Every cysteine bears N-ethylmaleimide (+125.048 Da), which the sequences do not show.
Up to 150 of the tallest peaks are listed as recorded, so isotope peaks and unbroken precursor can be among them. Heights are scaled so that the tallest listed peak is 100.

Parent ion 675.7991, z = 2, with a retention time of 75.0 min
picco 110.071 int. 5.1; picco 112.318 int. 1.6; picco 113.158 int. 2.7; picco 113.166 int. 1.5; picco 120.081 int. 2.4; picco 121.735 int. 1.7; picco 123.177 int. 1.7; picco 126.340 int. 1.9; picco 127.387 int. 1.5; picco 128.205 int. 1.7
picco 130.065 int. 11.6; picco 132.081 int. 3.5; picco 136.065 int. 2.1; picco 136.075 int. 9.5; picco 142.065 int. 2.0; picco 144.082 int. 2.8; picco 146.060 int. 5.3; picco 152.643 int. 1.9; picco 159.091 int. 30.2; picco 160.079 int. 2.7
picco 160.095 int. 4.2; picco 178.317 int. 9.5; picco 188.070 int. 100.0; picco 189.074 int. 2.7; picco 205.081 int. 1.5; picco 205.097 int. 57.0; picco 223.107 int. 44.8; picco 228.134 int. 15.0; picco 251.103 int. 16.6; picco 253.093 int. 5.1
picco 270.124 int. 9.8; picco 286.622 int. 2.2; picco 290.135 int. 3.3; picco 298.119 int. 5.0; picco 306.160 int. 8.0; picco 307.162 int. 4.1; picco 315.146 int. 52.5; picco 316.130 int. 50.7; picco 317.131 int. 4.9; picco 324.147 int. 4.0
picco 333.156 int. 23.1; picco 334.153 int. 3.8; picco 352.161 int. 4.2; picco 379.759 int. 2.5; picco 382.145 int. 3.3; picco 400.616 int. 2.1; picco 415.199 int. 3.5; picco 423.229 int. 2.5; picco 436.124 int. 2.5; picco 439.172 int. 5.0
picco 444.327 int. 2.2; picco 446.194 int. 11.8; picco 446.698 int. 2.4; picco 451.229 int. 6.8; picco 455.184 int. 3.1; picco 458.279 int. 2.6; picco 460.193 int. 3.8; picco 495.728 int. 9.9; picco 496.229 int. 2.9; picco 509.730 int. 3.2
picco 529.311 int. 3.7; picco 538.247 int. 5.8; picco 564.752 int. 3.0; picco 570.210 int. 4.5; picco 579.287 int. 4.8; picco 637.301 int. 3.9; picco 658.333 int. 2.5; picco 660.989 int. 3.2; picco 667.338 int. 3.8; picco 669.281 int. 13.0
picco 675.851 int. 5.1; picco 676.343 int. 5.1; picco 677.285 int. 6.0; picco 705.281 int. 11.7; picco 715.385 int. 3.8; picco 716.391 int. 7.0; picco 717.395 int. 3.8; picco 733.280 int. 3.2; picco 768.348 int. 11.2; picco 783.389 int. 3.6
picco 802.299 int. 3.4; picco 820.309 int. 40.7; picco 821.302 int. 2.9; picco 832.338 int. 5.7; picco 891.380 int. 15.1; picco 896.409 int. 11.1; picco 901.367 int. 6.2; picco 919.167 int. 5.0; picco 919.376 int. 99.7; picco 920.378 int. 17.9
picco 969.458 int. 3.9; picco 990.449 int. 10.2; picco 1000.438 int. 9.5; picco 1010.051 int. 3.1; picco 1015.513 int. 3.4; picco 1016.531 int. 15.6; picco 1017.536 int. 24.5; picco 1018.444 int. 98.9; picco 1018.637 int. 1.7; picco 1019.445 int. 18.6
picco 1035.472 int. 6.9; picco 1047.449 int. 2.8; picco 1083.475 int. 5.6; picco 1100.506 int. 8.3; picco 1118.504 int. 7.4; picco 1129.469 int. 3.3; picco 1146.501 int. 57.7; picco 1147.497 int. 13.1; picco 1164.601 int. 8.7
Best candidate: SYMWHDVVQW
Certainty: 0.99
PTMs: none
Formula: C64H83N15O16S
Explained intensity: 66%
From protein: Large ribosomal subunit protein mL45 (FGENESH: predicted gene_3.263, A0A0K3CFH2)
Termini: one end was not made by the enzyme
Residues whose order the peaks leave open: S1-Y2, W4-H5
Fragment assignments:
205.10	y_1
333.16	y_2
969.46	y_7
1100.51	y_8
251.10	b_2
382.15	b_3
705.28	b_5
820.31	b_6
919.38	b_7
460.19	b_7^2
1018.44	b_8
509.73	b_8^2
1146.50	b_9
315.15	y_2-H2O
316.13	y_2-NH3
415.20	y_3-NH3
1083.48	y_8-NH3
802.30	b_6-H2O
901.37	b_7-H2O
1000.44	b_8-H2O
1129.47	b_9-NH3
564.75	b_9-H2O^2
223.11	a_2
677.29	a_5
891.38	a_7
990.45	a_8
1118.50	a_9
228.13	VQ internal
253.09	HD internal
324.15	WH internal
352.16	HDV internal
439.17	WHD internal
451.23	HDVV internal
455.18	MWH internal
570.21	MWHD internal
110.07	immonium H
136.08	immonium Y
159.09	immonium W
160.10	immonium W isotope
317.13	y_2-NH3 isotope
920.38	b_7 isotope
1019.45	b_8 isotope
1147.50	b_9 isotope

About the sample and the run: Species listed for the study: Yarrowia lipolytica and Rhodotorula toruloides. Protease for the digest: trypsin. The method of fragmentation was HCD.